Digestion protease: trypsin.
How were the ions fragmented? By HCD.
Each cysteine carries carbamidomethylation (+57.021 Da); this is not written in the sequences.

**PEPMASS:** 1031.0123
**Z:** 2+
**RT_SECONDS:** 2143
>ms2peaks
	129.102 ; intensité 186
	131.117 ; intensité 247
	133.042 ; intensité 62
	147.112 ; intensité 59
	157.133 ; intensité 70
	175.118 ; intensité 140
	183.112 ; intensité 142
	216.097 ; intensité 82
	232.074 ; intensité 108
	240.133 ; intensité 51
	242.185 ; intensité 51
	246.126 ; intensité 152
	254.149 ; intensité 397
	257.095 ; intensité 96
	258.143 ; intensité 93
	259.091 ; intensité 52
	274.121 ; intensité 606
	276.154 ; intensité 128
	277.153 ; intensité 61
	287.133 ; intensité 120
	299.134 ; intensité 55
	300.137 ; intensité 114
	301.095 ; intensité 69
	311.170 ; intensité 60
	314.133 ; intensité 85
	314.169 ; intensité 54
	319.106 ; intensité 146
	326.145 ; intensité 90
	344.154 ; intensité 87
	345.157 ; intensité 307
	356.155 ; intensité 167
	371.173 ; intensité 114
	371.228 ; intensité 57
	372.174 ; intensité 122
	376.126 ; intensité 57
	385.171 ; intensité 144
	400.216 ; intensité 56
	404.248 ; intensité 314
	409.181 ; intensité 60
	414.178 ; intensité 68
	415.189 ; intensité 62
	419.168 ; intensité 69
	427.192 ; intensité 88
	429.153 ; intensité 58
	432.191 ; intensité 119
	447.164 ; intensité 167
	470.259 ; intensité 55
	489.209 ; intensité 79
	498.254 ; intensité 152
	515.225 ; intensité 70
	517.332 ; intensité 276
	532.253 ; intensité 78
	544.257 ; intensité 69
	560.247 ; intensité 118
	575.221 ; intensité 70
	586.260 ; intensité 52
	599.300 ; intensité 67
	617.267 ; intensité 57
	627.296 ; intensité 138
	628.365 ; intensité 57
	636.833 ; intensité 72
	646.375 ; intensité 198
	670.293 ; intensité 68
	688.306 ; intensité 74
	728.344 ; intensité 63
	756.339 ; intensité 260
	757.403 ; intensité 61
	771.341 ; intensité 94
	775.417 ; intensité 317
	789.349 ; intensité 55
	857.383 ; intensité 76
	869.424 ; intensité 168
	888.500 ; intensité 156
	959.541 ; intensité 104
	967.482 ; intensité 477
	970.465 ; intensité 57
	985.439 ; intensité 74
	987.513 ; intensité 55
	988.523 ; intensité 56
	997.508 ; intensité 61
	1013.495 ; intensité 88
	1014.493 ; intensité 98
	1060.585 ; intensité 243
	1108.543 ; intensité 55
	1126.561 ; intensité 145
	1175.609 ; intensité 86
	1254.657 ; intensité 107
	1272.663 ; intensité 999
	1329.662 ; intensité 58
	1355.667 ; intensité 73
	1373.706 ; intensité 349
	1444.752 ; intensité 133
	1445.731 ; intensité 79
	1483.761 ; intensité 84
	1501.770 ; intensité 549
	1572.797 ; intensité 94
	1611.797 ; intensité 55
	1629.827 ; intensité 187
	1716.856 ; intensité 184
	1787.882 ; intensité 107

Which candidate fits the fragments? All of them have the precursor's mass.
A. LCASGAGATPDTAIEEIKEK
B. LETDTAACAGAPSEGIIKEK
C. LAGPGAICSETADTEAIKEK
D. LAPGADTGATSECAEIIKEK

LCASGAGATPDTAIEEIKEK, choice A. In terms of matched b and y ions, the counts are 27 for A, 6 for B, 4 for C and 4 for D.

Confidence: firm
Fragment matches: y1 (147.112); y2 (276.154); y3 (404.248); y4 (517.332); y5 (646.375); y6 (775.417); y7 (888.500); y8 (959.541); y9 (1060.585); y10 (1175.609); y11 (1272.663); y11^2 (636.833); y12 (1373.706); y13 (1444.752); y14 (1501.770); y15 (1572.797); y16 (1629.827); y17 (1716.856); y18 (1787.882); b2 (274.121); b3 (345.157); b4 (432.191); b5 (489.209); b6 (560.247); b7 (617.267); b8 (688.306); b9 (789.349); y1-H2O (129.102); y2-H2O (258.143); y5-H2O (628.365); y6-H2O (757.403); y11-H2O (1254.657); y14-H2O (1483.761); b4-H2O (414.178); b8-H2O (670.293); b9-H2O (771.341); a2 (246.126); a6 (532.253); int. ASG (216.097); int. CA (232.074); int. IK (242.185); int. EE (259.091); int. ASGA (287.133); int. CAS-H2O (301.095); int. TPD (314.133); int. AIE (314.169); int. CAS (319.106); int. EIK (371.228); int. IEE (372.174); int. CASG (376.126); int. ATPD (385.171); int. PDTAI (498.254); int. PDTAIE (627.296); imm(C(cam)) (133.042)